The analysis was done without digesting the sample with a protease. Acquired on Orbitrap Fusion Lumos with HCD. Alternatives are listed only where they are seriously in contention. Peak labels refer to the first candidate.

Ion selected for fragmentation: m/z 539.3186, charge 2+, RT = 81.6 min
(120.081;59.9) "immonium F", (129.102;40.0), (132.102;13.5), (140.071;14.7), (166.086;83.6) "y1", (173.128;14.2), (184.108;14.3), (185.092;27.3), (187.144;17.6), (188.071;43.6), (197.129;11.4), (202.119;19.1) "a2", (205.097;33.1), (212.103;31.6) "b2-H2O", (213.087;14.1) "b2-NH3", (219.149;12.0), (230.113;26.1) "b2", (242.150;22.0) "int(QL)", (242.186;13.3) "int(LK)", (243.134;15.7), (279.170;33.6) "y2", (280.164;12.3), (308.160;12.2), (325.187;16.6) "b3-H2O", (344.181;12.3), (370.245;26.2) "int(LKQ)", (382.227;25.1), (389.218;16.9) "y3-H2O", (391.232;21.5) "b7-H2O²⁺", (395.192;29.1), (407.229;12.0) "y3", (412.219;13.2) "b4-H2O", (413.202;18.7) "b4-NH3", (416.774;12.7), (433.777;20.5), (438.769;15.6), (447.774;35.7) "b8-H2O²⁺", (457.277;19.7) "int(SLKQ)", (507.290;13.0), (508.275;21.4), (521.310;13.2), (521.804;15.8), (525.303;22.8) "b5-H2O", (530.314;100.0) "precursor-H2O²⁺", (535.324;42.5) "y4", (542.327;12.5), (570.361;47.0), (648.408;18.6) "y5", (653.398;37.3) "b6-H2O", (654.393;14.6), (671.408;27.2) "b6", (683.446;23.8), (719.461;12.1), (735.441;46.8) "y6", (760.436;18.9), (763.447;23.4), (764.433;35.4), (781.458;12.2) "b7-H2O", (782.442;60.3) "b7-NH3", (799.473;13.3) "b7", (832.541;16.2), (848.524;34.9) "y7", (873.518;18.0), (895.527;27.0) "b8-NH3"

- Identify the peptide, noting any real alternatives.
  QTLSLKQLF
Confidence in the match: 0.99
Lower-ranked matches: n/a

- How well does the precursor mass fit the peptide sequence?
  Referenced to the computed m/z of 539.3188, the error is -0.3 ppm.

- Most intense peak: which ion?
  m/z 530.314 is precursor-H2O²⁺: the whole peptide after loss of water.

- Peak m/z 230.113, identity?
  For m/z 230.113, the assignment is b2: the first 2 residues (QT), charge 1+.